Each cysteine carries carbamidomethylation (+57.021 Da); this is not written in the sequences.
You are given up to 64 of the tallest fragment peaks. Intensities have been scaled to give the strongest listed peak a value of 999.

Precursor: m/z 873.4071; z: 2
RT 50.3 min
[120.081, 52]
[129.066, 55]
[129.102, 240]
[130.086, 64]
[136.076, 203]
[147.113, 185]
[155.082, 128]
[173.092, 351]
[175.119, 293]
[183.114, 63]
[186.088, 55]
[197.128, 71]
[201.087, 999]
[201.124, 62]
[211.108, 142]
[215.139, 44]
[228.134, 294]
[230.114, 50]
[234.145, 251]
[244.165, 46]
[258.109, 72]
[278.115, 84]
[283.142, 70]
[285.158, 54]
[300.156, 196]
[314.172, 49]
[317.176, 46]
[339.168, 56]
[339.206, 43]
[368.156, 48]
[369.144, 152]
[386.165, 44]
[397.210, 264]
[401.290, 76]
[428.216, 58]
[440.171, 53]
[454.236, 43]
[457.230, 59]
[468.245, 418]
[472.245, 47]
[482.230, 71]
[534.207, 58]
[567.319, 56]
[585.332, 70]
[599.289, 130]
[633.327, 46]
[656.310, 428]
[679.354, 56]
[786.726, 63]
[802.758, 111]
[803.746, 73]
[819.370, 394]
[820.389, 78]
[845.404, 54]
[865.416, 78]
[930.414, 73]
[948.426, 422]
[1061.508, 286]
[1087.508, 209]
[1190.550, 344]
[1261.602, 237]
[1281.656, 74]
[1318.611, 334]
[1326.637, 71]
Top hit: AEVQGAEIEYGMAYSK
Match confidence: 99%
Mods: none; Chemical formula: C76H116N18O27S; Calculated mass: 1744.7978 Da; Intensity explained: 69%; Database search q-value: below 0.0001
Peak identities: {"129.07": "internal GA", "129.10": "y1-H2O", "130.09": "y1-NH3", "136.08": "immonium Y", "147.11": "y1", "173.09": "a2", "186.09": "internal QG", "201.09": "b2", "228.13": "internal VQ", "234.15": "y2", "258.11": "internal GAE", "285.16": "internal VQG", "300.16": "b3", "314.17": "internal AEI", "386.17": "internal QGAE", "397.21": "y3", "428.22": "b4", "468.25": "y4", "599.29": "y5", "656.31": "y6", "819.37": "y7", "930.41": "y8-H2O", "948.43": "y8", "1061.51": "y9", "1190.55": "y10", "1261.60": "y11", "1318.61": "y12"}

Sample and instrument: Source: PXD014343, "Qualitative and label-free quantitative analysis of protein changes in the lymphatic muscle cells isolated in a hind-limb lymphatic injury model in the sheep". Sampled organism(s): Ovis aries. Experimental condition: material: primary lymphatic muscle cells (cultured); medium: DMEM high glucose with 10% fetal bovine serum; pooling: cells pooled from three sheep by leg of origin. Digest: trypsin. Note that the instrument was Q Exactive.